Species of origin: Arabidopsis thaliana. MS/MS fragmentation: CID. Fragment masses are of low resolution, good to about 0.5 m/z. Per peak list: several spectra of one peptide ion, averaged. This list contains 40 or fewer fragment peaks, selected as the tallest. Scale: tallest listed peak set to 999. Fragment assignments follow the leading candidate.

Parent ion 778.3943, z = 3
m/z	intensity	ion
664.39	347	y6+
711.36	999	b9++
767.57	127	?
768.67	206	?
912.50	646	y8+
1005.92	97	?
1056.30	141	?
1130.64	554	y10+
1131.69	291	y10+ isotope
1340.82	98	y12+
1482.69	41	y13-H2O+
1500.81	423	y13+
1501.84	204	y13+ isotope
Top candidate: (itraq8)-C(cam)RPDC(cam)PIFAFTTTTSVR
Estimated confidence: 0.90
Calculated mass: 2332.1611 Da; Explained intensity: 86%; Bonds covered: 5 of 16; Protein: Plastidial pyruvate kinase 1, chloroplastic (PKP1, Q9LIK0); Position in protein: 521-537; Order not fixed by the main ion series: C1-D4, P6-I7, F8-A9, F10-T11, T12-R17